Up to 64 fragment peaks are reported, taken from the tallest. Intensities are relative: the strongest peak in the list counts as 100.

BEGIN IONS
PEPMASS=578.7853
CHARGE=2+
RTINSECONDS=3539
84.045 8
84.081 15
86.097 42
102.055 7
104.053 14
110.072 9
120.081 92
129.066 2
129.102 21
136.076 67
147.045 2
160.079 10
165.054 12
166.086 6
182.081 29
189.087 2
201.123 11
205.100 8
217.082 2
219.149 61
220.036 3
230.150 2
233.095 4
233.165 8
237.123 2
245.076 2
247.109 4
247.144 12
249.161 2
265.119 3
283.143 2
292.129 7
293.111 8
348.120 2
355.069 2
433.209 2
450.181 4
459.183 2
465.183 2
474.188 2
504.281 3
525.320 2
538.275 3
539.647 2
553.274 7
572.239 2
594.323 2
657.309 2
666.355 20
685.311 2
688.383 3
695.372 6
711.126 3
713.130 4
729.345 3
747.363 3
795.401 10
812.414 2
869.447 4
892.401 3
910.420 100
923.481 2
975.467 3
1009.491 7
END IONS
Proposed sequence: FVDEIRSQY [99%]
Mods: none; Molecular formula: C52H77N13O17; Precursor mass error: +0.0 ppm; Intensity explained: 69%; Source protein: DNA topoisomerase I, mitochondrial (TOP1MT, Q969P6); Organism: Homo sapiens; Precursor neutral mass: 1155.556 Da; Order not shown by the fragments: R6-Q8
Ions assigned: [(84.05, "imm(E-H2O)"), (86.10, "imm(L/I)"), (102.06, "imm(E)"), (120.08, "imm(F)"), (136.08, "imm(Y)"), (182.08, "y1"), (217.08, "int DE-CO"), (219.15, "a2"), (245.08, "int DE"), (247.14, "b2"), (292.13, "y2-H2O"), (293.11, "y2-NH3"), (553.27, "y4"), (666.36, "y5"), (795.40, "y6"), (910.42, "y7"), (1009.49, "y8")]

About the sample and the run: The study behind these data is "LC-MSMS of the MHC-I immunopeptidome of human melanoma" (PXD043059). The biological source of the sample is Homo sapiens. Digestion: none; peptides measured without protease treatment. Data were collected on orbitrap.